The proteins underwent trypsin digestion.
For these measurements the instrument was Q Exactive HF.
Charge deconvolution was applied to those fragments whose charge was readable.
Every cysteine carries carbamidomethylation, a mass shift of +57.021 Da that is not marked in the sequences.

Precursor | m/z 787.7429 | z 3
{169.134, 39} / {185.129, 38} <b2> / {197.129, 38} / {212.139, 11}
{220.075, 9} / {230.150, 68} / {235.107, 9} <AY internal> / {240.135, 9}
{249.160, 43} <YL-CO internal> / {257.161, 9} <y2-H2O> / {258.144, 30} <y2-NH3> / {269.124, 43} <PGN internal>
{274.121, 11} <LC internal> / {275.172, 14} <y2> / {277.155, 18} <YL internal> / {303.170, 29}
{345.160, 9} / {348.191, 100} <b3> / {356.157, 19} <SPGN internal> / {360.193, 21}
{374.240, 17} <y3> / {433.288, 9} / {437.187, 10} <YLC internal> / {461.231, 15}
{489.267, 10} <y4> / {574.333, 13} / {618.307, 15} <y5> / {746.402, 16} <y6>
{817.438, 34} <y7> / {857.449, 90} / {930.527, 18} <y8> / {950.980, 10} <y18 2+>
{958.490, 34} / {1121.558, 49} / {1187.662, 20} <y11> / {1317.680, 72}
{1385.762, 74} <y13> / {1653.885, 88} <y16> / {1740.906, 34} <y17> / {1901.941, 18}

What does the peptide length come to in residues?
22 residues in total.

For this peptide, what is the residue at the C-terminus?
Residue: lysine (K).

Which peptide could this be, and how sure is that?
LAYLCSPGNPTGSLLAKEDVQK (prob. 0.99)

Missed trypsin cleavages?
1 (after K17).

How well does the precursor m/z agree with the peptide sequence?
From the calculated m/z, 787.7421, an error of +1.0 ppm follows.